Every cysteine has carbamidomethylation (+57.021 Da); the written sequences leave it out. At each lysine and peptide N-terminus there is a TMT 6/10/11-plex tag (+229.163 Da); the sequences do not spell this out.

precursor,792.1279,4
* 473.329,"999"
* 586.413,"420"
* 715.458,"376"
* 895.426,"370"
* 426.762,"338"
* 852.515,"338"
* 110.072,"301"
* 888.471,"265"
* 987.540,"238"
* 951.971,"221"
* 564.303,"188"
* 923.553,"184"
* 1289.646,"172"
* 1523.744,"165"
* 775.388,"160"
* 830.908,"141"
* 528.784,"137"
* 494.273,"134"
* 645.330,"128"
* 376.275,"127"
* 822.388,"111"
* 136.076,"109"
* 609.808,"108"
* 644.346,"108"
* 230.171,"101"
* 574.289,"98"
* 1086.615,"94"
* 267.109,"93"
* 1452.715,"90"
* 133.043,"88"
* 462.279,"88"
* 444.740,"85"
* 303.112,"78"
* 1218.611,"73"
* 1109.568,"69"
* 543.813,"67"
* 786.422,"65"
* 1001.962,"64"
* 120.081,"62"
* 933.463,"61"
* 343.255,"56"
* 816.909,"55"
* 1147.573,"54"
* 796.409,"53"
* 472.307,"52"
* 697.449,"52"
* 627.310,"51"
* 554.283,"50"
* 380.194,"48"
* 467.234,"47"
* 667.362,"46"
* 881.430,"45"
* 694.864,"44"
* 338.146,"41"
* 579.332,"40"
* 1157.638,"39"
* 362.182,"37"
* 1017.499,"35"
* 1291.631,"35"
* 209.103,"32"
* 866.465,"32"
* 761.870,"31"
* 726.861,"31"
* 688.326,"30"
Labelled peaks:
- immonium H, 110.072
- immonium F, 120.081
- tag ion, 230.171
- y8++, 467.234
- y5, 554.283
- b8++, 627.310
- y6, 667.362
- y12++, 688.326
- y13++, 761.870
- y7, 796.409
- b12++, 822.388
- y8, 933.463
- b15++, 1001.962
Best candidate: RDFTFNQDGFADFPDMVHELHQGGR
Confidence in the match: 90%
Formula: C137[13C]4H202N39[15N]O42S
Monoisotopic mass: 3164.4726 Da
Precursor mass error: +3.1 ppm
Cleavages seen: 8 of 24
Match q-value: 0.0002
Source protein: Lysosomal alpha-glucosidase (Gaa, Q6P7A9)
Residues: 412-436
Probably co-isolated: IEGDMIVCAAYAHELPK, charge 3, m/z 792.42; its peaks: y1 376.275, y2 473.329, y3 586.413, b4 644.346, y4 715.458, b5 775.388, y5 852.515, b6 888.471, y6 923.553, b7 987.540, y7 1086.615, b8 1147.573, b9 1218.611, b10 1289.646, b11 1452.715, b12 1523.744

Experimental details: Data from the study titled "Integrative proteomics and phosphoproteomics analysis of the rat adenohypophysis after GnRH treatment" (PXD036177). The sample comes from Rattus norvegicus. Sample details: material: adenohypophysis; multiplexed conditions: negative control and GnRH (gonadorelin) treated. Protein cleavage by trypsin. Fragmentation by HCD; spectra measured on Q Exactive HF.